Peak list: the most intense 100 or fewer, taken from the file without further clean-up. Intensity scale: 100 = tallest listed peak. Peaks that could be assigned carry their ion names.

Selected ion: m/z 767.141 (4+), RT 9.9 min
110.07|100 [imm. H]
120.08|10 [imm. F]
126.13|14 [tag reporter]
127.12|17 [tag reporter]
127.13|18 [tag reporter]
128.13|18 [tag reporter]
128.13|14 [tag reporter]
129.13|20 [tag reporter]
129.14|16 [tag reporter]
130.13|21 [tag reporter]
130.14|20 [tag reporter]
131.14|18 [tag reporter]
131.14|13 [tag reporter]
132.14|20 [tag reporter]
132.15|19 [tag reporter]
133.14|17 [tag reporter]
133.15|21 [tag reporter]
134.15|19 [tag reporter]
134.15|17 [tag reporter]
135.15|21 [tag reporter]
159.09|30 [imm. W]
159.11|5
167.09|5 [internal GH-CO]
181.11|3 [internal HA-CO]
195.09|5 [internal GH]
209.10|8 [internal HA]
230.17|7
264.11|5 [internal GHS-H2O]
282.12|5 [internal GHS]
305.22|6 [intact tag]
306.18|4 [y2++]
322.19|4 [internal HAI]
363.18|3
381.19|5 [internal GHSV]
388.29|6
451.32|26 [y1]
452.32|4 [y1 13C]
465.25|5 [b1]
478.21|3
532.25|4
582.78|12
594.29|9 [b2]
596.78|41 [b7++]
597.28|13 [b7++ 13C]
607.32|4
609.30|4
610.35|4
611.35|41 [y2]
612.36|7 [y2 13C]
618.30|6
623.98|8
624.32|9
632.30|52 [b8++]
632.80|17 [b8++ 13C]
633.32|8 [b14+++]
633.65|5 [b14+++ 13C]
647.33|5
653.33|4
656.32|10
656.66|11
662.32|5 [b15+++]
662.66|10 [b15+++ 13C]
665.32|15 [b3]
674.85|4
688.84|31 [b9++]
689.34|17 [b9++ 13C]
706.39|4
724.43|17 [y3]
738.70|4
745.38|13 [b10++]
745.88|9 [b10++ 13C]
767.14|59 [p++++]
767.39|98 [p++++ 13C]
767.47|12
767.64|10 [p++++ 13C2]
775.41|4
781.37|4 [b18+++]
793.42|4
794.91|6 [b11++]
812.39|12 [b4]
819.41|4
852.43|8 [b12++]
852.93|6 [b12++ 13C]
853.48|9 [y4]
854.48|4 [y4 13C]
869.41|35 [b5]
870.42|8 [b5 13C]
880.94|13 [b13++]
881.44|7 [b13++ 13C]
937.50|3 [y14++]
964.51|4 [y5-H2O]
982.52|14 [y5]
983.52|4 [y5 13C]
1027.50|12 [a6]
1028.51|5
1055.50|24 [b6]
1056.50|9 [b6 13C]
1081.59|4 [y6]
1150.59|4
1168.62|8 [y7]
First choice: (tmtpro)-C(cam)EAFGWHAIIVDGHSVEELC(cam)K(tmtpro)
ID confidence: 99%
Bond coverage: 20 of 20
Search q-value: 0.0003
From protein: Transketolase (TKT, P29401)
Organism: Homo sapiens
Observed mass: 3064.535 Da

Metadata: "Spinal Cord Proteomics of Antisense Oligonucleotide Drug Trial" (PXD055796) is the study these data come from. The sample analysed here came from Homo sapiens. Proteins were subjected to digestion with trypsin. Instrument: Orbitrap Astral; fragmentation: HCD.